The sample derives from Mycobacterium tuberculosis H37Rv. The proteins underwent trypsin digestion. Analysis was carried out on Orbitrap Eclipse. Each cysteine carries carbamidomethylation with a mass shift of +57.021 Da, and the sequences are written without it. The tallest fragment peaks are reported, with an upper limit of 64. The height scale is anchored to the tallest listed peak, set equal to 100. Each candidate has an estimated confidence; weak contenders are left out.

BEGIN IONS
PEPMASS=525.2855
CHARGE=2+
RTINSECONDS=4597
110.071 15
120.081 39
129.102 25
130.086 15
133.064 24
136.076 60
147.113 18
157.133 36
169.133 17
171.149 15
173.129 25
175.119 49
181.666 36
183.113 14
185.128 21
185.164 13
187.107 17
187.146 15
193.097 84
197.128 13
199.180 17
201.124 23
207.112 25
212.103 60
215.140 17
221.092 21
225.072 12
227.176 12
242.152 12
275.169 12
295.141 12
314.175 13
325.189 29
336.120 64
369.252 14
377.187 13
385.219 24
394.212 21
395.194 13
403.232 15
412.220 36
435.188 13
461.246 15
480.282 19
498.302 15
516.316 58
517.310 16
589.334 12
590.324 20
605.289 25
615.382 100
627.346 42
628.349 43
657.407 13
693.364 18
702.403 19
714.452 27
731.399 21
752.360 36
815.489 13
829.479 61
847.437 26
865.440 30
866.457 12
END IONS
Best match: GYDVVILDR, probability 99%
Modified residues: none
Theoretical neutral mass: 1048.5553 Da
Mass error: +1.1 ppm
Cleavages seen: 6 of 8
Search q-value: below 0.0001
Organism: Mycobacterium tuberculosis
Measured neutral mass: 1048.556 Da
Explained peaks: 175.119: y1; 403.232: y3; 516.316: y4; 615.382: y5; 714.452: y6; 829.479: y7; 221.092: b2; 336.120: b3; 435.188: b4; 385.219: y3-H2O; 498.302: y4-H2O; 193.097: a2; 136.076: Y immonium